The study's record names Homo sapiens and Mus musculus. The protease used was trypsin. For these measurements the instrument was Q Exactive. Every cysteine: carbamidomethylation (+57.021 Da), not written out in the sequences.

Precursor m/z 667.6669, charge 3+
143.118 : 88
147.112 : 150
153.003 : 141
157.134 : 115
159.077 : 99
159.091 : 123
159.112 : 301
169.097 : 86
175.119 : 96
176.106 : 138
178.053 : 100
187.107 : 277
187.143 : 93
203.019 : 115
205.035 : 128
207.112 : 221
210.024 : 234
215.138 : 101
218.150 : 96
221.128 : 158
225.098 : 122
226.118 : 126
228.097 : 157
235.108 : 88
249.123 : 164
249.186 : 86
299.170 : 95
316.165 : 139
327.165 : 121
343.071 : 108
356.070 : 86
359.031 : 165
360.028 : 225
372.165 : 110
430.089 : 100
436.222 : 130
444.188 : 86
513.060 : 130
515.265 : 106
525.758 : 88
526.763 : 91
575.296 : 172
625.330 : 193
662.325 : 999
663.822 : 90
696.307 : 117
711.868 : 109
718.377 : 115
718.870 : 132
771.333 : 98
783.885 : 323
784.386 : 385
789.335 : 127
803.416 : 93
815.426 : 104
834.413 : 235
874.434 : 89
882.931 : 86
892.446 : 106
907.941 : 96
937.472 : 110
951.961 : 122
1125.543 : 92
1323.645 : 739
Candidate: VSFTGSVPTGMKIMEMSAK (confidence 0.99)
Modifications: none; Share of listed intensity explained: 54%; Cleavages seen: 12 of 18; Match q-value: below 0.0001; Protein match: 4-trimethylaminobutyraldehyde dehydrogenase (ALDH9A1, P49189); Measured neutral mass: 1999.979 Da; Order taken from the database: V1-S2, G5-S6, P8-T9, G10-M11, K12-I13, M16-S17
Peak labels: 662.325 -> y12^2+; 1323.645 -> y12; 784.386 -> y15^2+ 13C; 783.885 -> y15^2+; 159.112 -> a2; 187.107 -> b2; 834.413 -> y16^2+; 207.112 -> SF-CO internal; 249.123 -> FT internal; 221.128 -> FT-CO internal; 147.112 -> y1; 316.165 -> b3-H2O; 718.870 -> b14^2+; 436.222 -> y4; 696.307 -> y6; 937.472 -> y8; 711.868 -> y13^2+; 515.265 -> PTGMK internal; 159.077 -> TG internal; 218.150 -> y2; 907.941 -> y17^2+; 1125.543 -> y10; 525.758 -> y9-H2O^2+; 235.108 -> SF internal; 169.097 -> b2-H2O